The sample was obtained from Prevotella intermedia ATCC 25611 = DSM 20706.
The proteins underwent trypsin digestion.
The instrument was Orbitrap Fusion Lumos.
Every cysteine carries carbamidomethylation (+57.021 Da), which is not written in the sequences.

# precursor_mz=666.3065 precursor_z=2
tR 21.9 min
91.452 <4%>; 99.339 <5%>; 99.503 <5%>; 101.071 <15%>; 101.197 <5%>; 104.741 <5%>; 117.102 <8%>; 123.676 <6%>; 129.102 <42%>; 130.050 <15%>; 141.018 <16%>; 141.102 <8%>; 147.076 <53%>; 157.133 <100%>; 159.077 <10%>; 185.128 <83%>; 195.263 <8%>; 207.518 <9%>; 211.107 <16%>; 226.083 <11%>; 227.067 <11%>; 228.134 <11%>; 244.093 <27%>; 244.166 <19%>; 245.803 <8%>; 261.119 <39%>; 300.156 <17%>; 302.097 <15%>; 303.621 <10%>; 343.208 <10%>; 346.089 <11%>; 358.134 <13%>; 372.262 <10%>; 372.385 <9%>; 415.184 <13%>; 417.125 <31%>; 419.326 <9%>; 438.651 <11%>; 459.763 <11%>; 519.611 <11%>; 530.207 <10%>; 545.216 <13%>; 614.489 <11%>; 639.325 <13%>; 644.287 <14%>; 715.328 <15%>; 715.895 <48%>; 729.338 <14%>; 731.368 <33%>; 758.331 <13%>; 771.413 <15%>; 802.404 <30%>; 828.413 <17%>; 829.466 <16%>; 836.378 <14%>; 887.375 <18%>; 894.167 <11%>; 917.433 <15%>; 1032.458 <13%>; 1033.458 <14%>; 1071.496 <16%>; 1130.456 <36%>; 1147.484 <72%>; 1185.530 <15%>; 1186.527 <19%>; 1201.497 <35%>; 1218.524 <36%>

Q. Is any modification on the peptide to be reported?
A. No reportable modification.

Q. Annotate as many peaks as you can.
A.
  147.076 y1
  261.119 y2
  731.368 y6
  802.404 y7
  917.433 y8
  1032.458 y9
  1147.484 y10
  1218.524 y11
  185.128 b2
  300.156 b3
  415.184 b4
  530.207 b5
  729.338 b7
  828.413 b8
  1071.496 b10
  1185.530 b11
  130.050 y1-NH3
  244.093 y2-NH3
  1130.456 y10-NH3
  1201.497 y11-NH3
  157.133 a2
  302.097 int(ADD)
  346.089 int(DDD)
  358.134 int(NEN)
  417.125 int(ADDD)
  101.071 immonium Q
  1033.458 y9 M+1
  1186.527 b11 M+1

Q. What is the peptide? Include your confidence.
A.
1. IADDDAKVNENQ (almost certain)

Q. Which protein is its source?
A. DUF2179 domain-containing protein (CUC04_00355, A0A2G9IDZ2), residues 297 to 308 (shared; other genes: 12).

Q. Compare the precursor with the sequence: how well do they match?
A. The calculated m/z is 666.3073, so the error is -1.2 ppm.

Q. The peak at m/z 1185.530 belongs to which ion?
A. m/z: 1185.530 | Ion: b11 | Description: the first 11 residues (IADDDAKVNEN), charge 1+

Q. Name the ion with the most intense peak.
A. The peak at m/z 157.133 comes from a2, that is, the first 2 residues (IA), charge 1+, minus CO.